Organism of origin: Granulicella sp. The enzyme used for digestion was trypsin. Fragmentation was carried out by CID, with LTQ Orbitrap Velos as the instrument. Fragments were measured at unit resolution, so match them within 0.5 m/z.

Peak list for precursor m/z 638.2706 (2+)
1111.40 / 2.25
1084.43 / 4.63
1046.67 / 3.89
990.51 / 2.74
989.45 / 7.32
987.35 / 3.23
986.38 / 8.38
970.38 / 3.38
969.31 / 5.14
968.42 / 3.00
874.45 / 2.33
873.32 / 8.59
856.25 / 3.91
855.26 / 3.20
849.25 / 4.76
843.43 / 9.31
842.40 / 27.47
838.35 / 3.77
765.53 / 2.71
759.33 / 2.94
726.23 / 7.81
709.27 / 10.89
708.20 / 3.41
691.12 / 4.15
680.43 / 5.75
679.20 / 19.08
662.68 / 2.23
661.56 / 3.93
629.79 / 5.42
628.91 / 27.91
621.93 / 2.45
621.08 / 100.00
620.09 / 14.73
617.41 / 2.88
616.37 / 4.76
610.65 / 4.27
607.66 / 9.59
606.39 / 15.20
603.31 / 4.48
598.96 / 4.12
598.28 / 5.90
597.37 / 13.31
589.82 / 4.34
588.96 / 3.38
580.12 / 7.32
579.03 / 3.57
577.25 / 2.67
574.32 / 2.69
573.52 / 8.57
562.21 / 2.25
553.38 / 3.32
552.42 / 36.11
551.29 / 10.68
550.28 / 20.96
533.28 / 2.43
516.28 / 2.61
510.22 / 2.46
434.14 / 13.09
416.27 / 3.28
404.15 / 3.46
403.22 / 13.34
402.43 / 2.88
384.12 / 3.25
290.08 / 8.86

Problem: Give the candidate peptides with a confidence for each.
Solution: GDNM[Oxidation]YEFLDR
Estimated probability: 0.99
Lower-ranked matches: none

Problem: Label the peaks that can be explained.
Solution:
* 290.08 = y2
* 403.22 = y3
* 404.15 = y3 M+1
* 434.14 = b4
* 533.28 = y4-NH3
* 550.28 = y4
* 552.42 = y8^2+
* 580.12 = b5-NH3
* 679.20 = y5
* 708.20 = b6-H2O
* 709.27 = b6-NH3
* 726.23 = b6
* 842.40 = y6
* 843.43 = y6 M+1
* 855.26 = b7-H2O
* 856.25 = b7-NH3
* 873.32 = b7
* 874.45 = b7 M+1
* 968.42 = b8-H2O
* 969.31 = b8-NH3
* 970.38 = b8-NH3 M+1
* 986.38 = b8
* 987.35 = b8 M+1
* 989.45 = y7
* 990.51 = y7 M+1
* 1084.43 = b9-NH3

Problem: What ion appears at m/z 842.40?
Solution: m/z 842.40 is identified as y6, representing the last 6 residues (YEFLDR), charge 1+.

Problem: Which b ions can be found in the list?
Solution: b4, b6, b7 and b8.

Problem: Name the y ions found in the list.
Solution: y2, y3, y4, y5, y6, y7 and y8.

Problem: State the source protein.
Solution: Large ribosomal subunit protein uL5 (rplE, A0A4Q0SYQ8, Granulicella sibirica), residues 94 to 103.